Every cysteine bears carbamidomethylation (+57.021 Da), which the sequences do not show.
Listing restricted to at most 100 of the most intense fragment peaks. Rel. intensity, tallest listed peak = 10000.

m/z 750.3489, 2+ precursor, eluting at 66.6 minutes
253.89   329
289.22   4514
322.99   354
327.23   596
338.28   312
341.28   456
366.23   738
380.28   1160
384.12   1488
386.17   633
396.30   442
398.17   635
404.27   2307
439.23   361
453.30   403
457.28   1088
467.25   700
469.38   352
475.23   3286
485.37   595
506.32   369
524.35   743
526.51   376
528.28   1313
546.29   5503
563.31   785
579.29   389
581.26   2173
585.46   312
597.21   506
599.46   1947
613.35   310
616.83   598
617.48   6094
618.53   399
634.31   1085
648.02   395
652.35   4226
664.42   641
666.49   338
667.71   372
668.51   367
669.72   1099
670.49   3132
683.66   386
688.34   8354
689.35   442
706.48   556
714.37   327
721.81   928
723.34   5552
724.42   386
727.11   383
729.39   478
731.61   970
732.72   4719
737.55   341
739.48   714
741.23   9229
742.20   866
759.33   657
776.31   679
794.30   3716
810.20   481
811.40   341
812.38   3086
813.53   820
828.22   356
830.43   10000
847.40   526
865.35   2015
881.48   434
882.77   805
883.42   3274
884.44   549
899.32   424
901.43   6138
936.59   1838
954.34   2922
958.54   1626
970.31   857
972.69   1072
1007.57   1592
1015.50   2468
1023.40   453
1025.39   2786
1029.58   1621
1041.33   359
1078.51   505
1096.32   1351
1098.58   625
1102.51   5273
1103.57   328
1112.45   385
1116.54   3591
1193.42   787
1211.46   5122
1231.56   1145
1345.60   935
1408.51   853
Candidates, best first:
1. GPGGDSGAAAAAAAADGGR, 0.45
2. GPGGESGGAAAAAAADGGR, 0.45
Peaks accounted for (first sequence): 289.22 [y3]; 366.23 [b5-H2O]; 380.28 [y9^2]; 384.12 [b5]; 386.17 [y4-H2O]; 404.27 [y4]; 453.30 [b6-H2O]; 457.28 [y5-H2O]; 475.23 [y5]; 528.28 [b7 or y6-H2O]; 546.29 [y6]; 581.26 [b8-H2O]; 599.46 [b8 or y7-H2O]; 617.48 [y7]; 618.53 [y7 M+1]; 652.35 [b9-H2O]; 688.34 [y8]; 689.35 [y8 M+1]; 721.81 [y18^2]; 723.34 [b10-H2O]; 724.42 [b10-H2O M+1]; 741.23 [precursor-H2O^2]; 759.33 [y9]; 794.30 [b11-H2O]; 812.38 [b11]; 813.53 [b11 M+1]; 830.43 [y10]; 865.35 [b12-H2O]; 883.42 [b12]; 901.43 [y11]; 954.34 [b13]; 972.69 [y12]; 1007.57 [b14-H2O]; 1025.39 [b14]; 1029.58 [y13]; 1078.51 [b15-H2O]; 1098.58 [y14-H2O]; 1116.54 [y14]; 1211.46 [b16]; 1231.56 [y15]; 1345.60 [y17]

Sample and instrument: The sample analysed here came from Trichonephila clavipes. Sample details: material: dragline silk. The digest was prepared with trypsin. Source instrument: LTQ Orbitrap. Fragments were measured at unit resolution, so match them within 0.5 m/z.